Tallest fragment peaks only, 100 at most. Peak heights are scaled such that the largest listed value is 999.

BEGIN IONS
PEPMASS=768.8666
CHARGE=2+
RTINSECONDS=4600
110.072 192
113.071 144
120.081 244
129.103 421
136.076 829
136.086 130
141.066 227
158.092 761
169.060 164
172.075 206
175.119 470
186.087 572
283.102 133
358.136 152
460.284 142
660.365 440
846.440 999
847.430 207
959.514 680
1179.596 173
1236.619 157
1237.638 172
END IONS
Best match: NADGGYIADAETLAR, probability 99%
Formula: C64H101N19O25; Calculated monoisotopic mass: 1535.7216 Da; Precursor mass error: -1.9 ppm; Matched intensity: 61%; Backbone bonds with an ion: 7 of 14; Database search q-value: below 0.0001; Observed mass: 1535.719 Da; Order not shown by the fragments: N1-A2, G5-Y6, I7-D9, A10-E11, T12-A14
Annotated peaks: 136.08 [imm Y], 158.09 [a2], 169.06 [b2-17], 175.12 [y1], 186.09 [b2], 283.10 [b3-18], 358.14 [b4], 460.28 [y4], 660.37 [y6], 959.51 [y9], 1179.60 [y11], 1236.62 [y12]

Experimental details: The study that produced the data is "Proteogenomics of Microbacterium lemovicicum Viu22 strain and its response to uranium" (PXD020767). Taxon: Microbacterium sp. LEw-1055. Sample conditions: strain: Viu22. Enzymatic digestion was performed using trypsin. The data come from Q Exactive HF.